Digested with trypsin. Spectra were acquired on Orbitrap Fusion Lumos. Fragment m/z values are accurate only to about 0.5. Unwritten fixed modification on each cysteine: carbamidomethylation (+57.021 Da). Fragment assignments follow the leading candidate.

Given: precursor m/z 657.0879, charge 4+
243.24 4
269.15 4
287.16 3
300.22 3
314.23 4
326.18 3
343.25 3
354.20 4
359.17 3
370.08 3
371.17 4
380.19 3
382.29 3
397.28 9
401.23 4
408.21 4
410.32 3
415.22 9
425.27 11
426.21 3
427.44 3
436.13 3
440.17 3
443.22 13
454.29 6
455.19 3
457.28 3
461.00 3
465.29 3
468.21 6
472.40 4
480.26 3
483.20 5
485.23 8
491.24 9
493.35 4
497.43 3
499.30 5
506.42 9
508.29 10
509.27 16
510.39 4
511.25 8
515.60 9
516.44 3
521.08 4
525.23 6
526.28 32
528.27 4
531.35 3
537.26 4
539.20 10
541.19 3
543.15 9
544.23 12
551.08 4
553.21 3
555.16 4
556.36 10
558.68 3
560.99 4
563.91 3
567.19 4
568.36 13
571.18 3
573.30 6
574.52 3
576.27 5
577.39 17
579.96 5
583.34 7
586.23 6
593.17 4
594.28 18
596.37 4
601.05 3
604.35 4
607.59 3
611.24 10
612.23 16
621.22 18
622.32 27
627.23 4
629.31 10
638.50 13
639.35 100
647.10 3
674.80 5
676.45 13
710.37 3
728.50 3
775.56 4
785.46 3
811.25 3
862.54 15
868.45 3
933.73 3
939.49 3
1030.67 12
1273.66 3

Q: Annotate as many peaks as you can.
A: 506.42 (y(4)+), 577.39 (y(5)+ +A), 676.45 (y(6)+ +V), 775.56 (y(7)+ +V), 862.54 (y(8)+ +S), 1030.67 (y(10)+ +PA), 1273.66 (y(12)+ +DQ), 243.24 (b(2)+ +IE), 300.22 (b(3)+ +G), 371.17 (b(4)+ +A), 485.23 (b(5)+ +N), 556.36 (b(6)+ +A), 728.50 (b(8)+ +TA), 785.46 (b(9)+ +G), 468.21 (b(5)-NH3+), 539.20 (b(6)-NH3+), 639.35 (b(7)-H2O+), 710.37 (b(8)-H2O+), 611.24 (b(13)-H2O++)

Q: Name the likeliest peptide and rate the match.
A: {"IEGANATAGPNDQLDQPASVVAFLAR": 0.99}

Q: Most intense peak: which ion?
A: The ion at m/z 639.35 is b(7)-H2O+, corresponding to the first 7 residues (IEGANAT), charge 1+ after loss of water.

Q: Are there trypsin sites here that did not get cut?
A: Missed sites: 0.

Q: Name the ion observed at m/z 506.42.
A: It is y(4)+ at m/z 506.42: the last 4 residues (FLAR), charge 1+.